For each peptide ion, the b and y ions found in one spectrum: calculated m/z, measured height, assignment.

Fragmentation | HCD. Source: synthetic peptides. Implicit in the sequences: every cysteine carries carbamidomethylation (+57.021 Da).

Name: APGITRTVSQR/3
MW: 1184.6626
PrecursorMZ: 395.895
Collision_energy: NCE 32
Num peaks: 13
169.097 2 b2
175.119 6 y1
226.119 1 b3
303.178 1 y2
373.717 1 y6²⁺
390.210 3 y3
424.241 7 y7²⁺
480.783 11 y8²⁺
489.278 2 y4
509.294 100 y9²⁺
557.820 18 y10²⁺
590.326 5 y5
697.399 1 b7

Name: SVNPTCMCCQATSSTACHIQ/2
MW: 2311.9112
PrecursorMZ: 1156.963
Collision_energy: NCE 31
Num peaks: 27
147.076 6 y1
187.108 44 b2
260.160 9 y2
301.151 44 b3
397.219 61 y3
499.251 8 b5
557.250 55 y4
628.287 49 y5
659.282 9 b6
729.335 42 y6
790.322 11 b7
816.367 59 y7
903.399 86 y8
907.841 9 y15²⁺
958.365 9 y16²⁺
1004.447 94 y9
1006.891 100 y17²⁺
1063.913 16 y18²⁺
1075.484 84 y10
1110.384 12 b9
1203.542 17 y11
1363.573 46 y12
1523.604 66 y13
1654.644 38 y14
1814.675 28 y15
1915.722 9 y16
1916.706 8 b17

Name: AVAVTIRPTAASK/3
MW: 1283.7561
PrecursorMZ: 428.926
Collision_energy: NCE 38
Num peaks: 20
147.113 46 y1
171.113 100 b2
234.145 52 y2
242.150 14 b3
305.182 10 y3
341.218 1 b4
365.714 1 y7²⁺
376.219 4 y4
422.256 4 y8²⁺
472.780 16 y9²⁺
477.267 1 y5
522.314 12 y10²⁺
557.833 15 y11²⁺
574.320 12 y6
730.421 5 y7
843.505 8 y8
944.552 28 y9
980.589 1 b10
1043.621 3 y10
1114.658 1 y11

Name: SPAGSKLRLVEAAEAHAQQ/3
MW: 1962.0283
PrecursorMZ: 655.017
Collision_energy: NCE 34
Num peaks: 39
147.076 64 y1
185.092 100 b2
256.129 37 b3
275.135 29 y2
313.151 16 b4
346.172 13 y3
399.235 15 b8²⁺
400.183 5 b5
455.777 10 b9²⁺
483.231 28 y4
505.311 13 b10²⁺
528.278 3 b6
554.268 18 y5
569.833 14 b11²⁺
605.351 17 b12²⁺
640.870 23 b13²⁺
641.362 10 b7
683.311 8 y6
705.391 42 b14²⁺
718.386 15 y13²⁺
740.910 59 b15²⁺
754.348 10 y7
782.434 12 y14²⁺
809.439 14 b16²⁺
825.385 10 y8
825.950 9 y15²⁺
844.958 9 b17²⁺
854.460 37 y16²⁺
889.979 45 y17²⁺
908.987 4 b18²⁺
938.505 4 y18²⁺
954.428 6 y9
1009.615 3 b10
1053.496 2 y10
1138.658 3 b11
1209.695 3 b12
1280.732 3 b13
1409.775 8 b14
1480.812 19 b15

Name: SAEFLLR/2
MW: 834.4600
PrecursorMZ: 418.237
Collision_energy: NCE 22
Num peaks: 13
159.076 55 b2
175.119 12 y1
274.681 1 y4²⁺
288.119 17 b3
288.203 18 y2
339.203 4 y5²⁺
374.721 4 y6²⁺
401.287 21 y3
435.187 3 b4
548.271 2 b5
548.355 60 y4
677.398 100 y5
748.435 7 y6

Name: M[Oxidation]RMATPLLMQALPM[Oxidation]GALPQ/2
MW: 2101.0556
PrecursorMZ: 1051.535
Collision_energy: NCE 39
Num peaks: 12
147.076 30 y1
244.129 100 y2
357.213 9 y3
531.269 3 b9²⁺
607.269 6 b5
630.817 7 b11²⁺
729.360 5 y7
817.406 13 b7
930.490 13 b8
1061.530 6 b9
1189.589 2 b10
1373.710 14 b12

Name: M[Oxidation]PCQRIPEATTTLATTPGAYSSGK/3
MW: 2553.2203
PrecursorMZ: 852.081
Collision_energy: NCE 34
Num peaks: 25
147.113 8 y1
204.134 9 y2
245.095 6 b2
291.166 7 y3
378.198 25 y4
383.690 10 y8²⁺
401.689 4 b6²⁺
405.126 4 b3
514.736 11 b8²⁺
541.262 22 y5
550.255 11 b9²⁺
600.779 12 b10²⁺
612.299 6 y6
651.302 9 b11²⁺
669.320 6 y7
689.286 5 b5
766.373 100 y8
802.370 19 b6
867.421 16 y9
968.468 29 y10
1028.465 8 b8
1039.505 24 y11
1099.502 7 b9
1152.589 5 y12
1200.550 8 b10